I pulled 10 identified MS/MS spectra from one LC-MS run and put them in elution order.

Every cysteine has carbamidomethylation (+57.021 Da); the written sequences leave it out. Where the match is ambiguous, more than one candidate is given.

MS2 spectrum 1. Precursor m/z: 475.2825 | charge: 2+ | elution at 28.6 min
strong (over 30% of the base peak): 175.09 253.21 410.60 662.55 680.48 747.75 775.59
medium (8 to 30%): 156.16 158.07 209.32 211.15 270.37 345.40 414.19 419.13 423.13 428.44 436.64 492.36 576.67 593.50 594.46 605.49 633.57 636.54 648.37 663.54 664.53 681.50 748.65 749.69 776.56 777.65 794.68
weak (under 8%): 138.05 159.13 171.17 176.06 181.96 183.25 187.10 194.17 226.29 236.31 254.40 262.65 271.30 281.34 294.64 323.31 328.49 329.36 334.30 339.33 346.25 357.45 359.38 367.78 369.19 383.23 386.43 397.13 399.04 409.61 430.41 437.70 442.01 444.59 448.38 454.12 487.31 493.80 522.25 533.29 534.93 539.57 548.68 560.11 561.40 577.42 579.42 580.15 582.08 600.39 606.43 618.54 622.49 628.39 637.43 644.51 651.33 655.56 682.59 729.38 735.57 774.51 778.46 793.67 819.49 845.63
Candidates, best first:
* LRSTFGLR: firm, 99%
Annotation: 175.09 = y1+; 253.21 = b2-NH3+; 270.37 = b2+; 339.33 = b3-H2O+; 345.40 = y3+; 357.45 = b3+; 419.13 = y7++; 492.36 = y4+; 593.50 = y5+; 594.46 = y5+ M+1; 605.49 = b5+; 606.43 = b5+ M+1; 644.51 = b6-H2O+; 662.55 = b6+; 663.54 = b6+ M+1; 680.48 = y6+; 681.50 = y6+ M+1; 775.59 = b7+; 776.56 = b7+ M+1

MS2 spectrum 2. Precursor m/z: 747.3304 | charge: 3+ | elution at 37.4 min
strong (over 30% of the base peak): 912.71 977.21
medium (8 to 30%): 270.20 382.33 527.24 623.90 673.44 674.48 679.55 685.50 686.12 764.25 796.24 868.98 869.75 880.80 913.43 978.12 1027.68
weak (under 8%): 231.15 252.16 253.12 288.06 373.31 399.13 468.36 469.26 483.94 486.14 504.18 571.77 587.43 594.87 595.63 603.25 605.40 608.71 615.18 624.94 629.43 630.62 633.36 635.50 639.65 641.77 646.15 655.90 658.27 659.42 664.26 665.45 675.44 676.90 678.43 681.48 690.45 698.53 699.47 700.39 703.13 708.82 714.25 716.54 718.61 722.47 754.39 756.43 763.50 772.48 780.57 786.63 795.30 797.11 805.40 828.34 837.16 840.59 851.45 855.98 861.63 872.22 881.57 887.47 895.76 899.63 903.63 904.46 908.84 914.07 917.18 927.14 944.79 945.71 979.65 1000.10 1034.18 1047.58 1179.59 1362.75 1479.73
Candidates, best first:
* DATESFEDVGHSSDAREM(ox)LK: firm, 99%
Annotation: 270.20 = b3-H2O+; 288.06 = b3+; 382.33 = y6++; 399.13 = b4-H2O+; 486.14 = b5-H2O+; 504.18 = b5+; 527.24 = y9++; 623.90 = y11++; 673.44 = y12++; 679.55 = y18-H2O+++; 685.50 = y18+++; 763.50 = y6+; 868.98 = y15++; 912.71 = y16++; 977.21 = y17++; 1027.68 = y18++; 1047.58 = b19++

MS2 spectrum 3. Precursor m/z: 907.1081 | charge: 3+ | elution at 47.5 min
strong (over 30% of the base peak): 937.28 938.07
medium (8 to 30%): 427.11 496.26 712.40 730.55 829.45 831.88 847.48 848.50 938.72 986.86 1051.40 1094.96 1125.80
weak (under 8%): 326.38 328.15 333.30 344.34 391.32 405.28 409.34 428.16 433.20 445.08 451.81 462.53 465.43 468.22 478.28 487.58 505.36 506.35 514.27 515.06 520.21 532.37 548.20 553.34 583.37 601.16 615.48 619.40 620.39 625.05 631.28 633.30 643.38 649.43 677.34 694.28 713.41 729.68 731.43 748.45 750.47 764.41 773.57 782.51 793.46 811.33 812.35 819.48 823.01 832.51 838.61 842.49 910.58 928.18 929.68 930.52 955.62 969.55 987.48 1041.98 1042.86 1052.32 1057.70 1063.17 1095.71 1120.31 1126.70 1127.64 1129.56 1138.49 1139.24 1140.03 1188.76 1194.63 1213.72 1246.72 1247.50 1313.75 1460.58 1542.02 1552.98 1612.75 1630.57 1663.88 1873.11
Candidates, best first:
* EVDTSSEVPITTM(ox)TSPVSSHITATGR: firm, 99%
Annotation: 326.38 = b3-H2O+; 427.11 = b4-H2O+; 505.36 = y5+; 514.27 = b5-H2O+; 619.40 = b6+; 748.45 = b7+; 819.48 = a8+; 823.01 = y16-H2O++; 829.45 = b8-H2O+; 831.88 = y16++; 847.48 = b8+; 848.50 = b8+ M+1; 928.18 = y18-H2O++; 929.68 = y9+; 930.52 = y9+ M+1; 937.28 = y18++; 986.86 = y19++; 1051.40 = y20++ or b20++; 1094.96 = y21++; 1125.80 = y11+; 1126.70 = y11+ M+1; 1138.49 = y22++; 1188.76 = y23++; 1873.11 = y18+

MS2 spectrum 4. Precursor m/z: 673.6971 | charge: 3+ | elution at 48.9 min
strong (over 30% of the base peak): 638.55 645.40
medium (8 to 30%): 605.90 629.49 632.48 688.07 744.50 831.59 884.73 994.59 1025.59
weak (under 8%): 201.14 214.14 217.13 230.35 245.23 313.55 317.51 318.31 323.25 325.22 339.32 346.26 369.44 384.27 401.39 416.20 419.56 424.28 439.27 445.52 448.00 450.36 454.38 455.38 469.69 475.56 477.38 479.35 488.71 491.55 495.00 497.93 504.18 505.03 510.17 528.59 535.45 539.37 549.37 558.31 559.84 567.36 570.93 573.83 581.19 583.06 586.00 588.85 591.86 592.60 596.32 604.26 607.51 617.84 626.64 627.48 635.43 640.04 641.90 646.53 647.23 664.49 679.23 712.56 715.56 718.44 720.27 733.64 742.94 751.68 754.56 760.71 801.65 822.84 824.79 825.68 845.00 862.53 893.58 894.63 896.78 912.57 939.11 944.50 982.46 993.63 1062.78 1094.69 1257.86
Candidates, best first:
* AAVKVNELSLYSVPEGQSK: firm, 99%
Annotation: 497.93 = y9++; 629.49 = b12-H2O++; 638.55 = b12++; 645.40 = y6+; 646.53 = y6+ M+1; 688.07 = b13++; 712.56 = b7+; 744.50 = y7+; 831.59 = y8+; 884.73 = b17-H2O++; 893.58 = b17++; 894.63 = b9-H2O+; 912.57 = b9+; 994.59 = y9+; 1025.59 = b10+

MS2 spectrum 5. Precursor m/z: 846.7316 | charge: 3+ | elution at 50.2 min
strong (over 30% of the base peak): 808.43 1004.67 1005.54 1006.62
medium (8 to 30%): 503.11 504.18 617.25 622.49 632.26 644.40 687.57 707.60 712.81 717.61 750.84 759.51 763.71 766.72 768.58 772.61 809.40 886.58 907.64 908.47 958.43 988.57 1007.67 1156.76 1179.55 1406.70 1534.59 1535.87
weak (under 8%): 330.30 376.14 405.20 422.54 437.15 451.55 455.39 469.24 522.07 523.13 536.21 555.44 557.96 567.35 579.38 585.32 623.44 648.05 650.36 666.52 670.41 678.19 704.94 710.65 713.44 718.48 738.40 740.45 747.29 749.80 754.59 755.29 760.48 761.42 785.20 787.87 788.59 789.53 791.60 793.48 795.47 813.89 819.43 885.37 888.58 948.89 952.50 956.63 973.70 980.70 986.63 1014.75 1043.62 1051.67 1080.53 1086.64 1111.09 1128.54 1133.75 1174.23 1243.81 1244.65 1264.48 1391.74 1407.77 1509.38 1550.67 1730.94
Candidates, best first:
* KYYSTEIQDDYQPVTQQEFR: firm, 99%
Annotation: 451.55 = y3+; 455.39 = b3+; 503.11 = y8++; 579.38 = y4+; 622.49 = b10++; 707.60 = y5+; 763.71 = y12++; 772.61 = b6+; 808.43 = y6+; 809.40 = y6+ M+1; 907.64 = y7+; 980.70 = b16++; 986.63 = y8-H2O+; 1004.67 = y8+; 1005.54 = y8+ M+1; 1128.54 = b9+; 1243.81 = b10+; 1244.65 = b10+ M+1; 1406.70 = b11+; 1407.77 = b11+ M+1; 1534.59 = b12+; 1730.94 = b14+

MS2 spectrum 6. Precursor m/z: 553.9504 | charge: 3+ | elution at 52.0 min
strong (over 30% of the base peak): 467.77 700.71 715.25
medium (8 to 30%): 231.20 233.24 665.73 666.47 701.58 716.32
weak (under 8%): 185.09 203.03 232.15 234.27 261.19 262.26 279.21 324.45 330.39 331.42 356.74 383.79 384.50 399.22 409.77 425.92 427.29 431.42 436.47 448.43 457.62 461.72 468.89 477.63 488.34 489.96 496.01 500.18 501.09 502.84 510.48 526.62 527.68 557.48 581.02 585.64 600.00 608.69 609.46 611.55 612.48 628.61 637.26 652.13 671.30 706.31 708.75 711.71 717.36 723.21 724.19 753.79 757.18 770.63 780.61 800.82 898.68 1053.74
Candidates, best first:
* FLPSYQAVEYMRR: good, 85%
* anything else: speculative, 15%
Annotation: 233.24 = a2+; 261.19 = b2+; 652.13 = y10++; 665.73 = b11++; 700.71 = y11++; 757.18 = y12++

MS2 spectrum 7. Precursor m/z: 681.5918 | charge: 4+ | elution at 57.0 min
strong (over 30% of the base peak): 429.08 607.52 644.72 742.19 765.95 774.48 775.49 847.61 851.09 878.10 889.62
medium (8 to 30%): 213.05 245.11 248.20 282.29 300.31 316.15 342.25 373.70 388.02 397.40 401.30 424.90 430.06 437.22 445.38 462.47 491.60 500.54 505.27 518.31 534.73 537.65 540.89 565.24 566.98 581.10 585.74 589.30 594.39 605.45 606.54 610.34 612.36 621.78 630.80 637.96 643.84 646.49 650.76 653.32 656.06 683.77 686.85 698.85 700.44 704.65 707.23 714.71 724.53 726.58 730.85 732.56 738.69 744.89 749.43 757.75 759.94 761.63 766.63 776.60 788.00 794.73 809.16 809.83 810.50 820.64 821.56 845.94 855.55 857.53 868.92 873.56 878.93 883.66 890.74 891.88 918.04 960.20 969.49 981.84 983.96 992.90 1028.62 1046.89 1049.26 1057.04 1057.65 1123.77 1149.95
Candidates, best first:
* SPDEALENIYKLM(ox)EGKDPATTGVTK: firm, 99%
Annotation: 248.20 = y2+; 429.08 = b4+; 430.06 = b4+ M+1; 505.27 = y5+; 732.56 = y14++; 742.19 = y20+++ or b7+; 765.95 = y21+++; 774.48 = y8+; 775.49 = y8+ M+1; 878.10 = y16++; 889.62 = y9+; 890.74 = y9+ M+1; 918.04 = b16++; 969.49 = b9+

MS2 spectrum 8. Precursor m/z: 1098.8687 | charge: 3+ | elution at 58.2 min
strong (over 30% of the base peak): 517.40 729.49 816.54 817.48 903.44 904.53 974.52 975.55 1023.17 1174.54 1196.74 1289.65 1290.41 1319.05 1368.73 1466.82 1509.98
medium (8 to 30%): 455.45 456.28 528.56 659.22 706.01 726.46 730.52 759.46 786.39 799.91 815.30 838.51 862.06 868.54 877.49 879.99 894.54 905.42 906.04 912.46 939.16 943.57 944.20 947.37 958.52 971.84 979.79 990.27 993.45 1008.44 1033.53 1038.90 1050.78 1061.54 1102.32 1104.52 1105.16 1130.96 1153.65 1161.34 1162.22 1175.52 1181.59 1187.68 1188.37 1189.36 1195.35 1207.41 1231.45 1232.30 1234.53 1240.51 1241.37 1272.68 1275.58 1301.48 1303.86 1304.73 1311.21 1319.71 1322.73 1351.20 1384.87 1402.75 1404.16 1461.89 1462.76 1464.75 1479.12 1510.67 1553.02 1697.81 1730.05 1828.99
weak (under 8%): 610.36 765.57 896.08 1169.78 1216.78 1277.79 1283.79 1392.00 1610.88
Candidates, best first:
* YLSPVVGGSQAQHLDNPELDAEASSPDLQTR: firm, 99%
Annotation: 517.40 = y4+; 729.49 = y6+; 730.52 = y6+ M+1; 816.54 = y7+; 817.48 = y7+ M+1; 903.44 = y8+; 904.53 = y8+ M+1; 974.52 = y9+; 975.55 = y9+ M+1; 1161.34 = b22++; 1169.78 = b12-H2O+; 1174.54 = y11+; 1175.52 = y11+ M+1; 1187.68 = b12+; 1196.74 = b23++; 1283.79 = b25++; 1289.65 = y12+; 1319.05 = y25++; 1402.75 = y13+; 1509.98 = y29++; 1610.88 = y15-H2O+

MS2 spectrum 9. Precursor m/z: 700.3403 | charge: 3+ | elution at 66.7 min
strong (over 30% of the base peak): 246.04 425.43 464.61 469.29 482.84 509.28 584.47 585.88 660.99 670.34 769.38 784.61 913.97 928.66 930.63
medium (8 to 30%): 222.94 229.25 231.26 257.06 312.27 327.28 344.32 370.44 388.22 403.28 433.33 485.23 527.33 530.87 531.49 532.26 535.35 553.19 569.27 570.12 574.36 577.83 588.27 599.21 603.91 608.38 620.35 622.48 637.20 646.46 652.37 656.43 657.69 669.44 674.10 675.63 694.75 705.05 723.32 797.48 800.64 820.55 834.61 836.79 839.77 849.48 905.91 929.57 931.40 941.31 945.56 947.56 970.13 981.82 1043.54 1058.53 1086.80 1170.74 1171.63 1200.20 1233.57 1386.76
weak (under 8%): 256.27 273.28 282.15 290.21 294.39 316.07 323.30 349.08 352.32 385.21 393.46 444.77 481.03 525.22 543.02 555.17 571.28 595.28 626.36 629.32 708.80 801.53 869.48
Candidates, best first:
* CLEEGKLVNQCALDFFR: firm, 99%
Annotation: 246.04 = a2+; 256.27 = b2-H2O+; 403.28 = b3+; 469.29 = y3+; 532.26 = b4+; 584.47 = y4+; 585.88 = y9++; 626.36 = y10-H2O++; 694.75 = precursor-H2O+++; 784.61 = y13++; 928.66 = y7+; 970.13 = y16++; 1043.54 = b9+; 1170.74 = y9+; 1171.63 = b10+

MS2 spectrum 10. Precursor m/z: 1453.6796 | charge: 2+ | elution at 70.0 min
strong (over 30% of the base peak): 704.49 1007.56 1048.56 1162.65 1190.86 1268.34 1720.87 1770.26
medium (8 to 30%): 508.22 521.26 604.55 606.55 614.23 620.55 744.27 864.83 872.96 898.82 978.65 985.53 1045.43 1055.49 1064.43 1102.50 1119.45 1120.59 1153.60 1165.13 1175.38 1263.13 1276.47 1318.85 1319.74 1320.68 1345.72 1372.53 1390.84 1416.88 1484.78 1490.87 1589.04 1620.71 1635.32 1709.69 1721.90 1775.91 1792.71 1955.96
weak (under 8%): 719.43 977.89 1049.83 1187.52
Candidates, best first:
* IGDSPIPGSGAYADDTAGAAAATGDGDILMR: good, 90%
Annotation: 704.49 = y6+; 719.43 = b8-H2O+; 1048.56 = y10+; 1119.45 = y11+; 1120.59 = y11+ M+1; 1162.65 = y25++; 1190.86 = y12+; 1318.85 = y14+; 1319.74 = y14+ M+1; 1416.88 = b15+; 1490.87 = y16+; 1720.87 = y18+; 1721.90 = y18+ M+1

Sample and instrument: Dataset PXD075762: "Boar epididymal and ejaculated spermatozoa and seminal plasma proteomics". Derived from Sus scrofa domesticus. Experimental condition: strain: Pietrain; material: epididymal spermatozoa; health: mature fertile; fraction: gel band 16; extract: SDS extraction, SDS-PAGE in-gel tryptic digest. The peptides come from proteins digested with trypsin. Fragment spectra were generated by CID and measured on LTQ Orbitrap Velos. Fragment tolerance: 0.5 m/z.